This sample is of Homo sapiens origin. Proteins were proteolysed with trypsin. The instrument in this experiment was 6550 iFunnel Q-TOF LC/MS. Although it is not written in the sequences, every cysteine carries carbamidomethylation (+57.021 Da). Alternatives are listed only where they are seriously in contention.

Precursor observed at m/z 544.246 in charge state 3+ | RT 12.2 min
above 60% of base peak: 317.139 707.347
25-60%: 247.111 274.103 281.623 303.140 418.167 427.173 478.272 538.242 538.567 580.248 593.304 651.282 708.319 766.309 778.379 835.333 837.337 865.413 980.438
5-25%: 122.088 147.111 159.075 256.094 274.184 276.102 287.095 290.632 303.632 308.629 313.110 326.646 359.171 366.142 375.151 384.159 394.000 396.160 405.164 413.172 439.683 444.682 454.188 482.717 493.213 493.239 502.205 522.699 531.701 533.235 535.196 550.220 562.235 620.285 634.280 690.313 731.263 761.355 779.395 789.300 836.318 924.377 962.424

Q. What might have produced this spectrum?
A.
- HSGPNSADSANDGFVR: confident

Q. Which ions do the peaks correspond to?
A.
y2 274.184
y4 478.272
y5 593.304
y6 707.347
y7 778.379
y8 865.413
y9 980.438
b5 493.213
b5++ 247.111
b6 580.248
b6++ 290.632
b7 651.282
b8 766.309
b9++ 427.173
b10 924.377
y6-NH3 690.313
y7-NH3 761.355
y9-H2O 962.424
b6-H2O 562.235
b6-H2O++ 281.623
b7-H2O++ 317.139
b8-NH3++ 375.151
b9-H2O 835.333
b9-NH3 836.318
b9-H2O++ 418.167
p-H2O+++ 538.242
p-NH3+++ 538.567
int. SA 159.075
int. SAD-H2O 256.094
int. SAD 274.103

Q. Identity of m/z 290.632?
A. You are looking at b6++ at m/z 290.632, which corresponds to the first 6 residues (HSGPNS), charge 2+.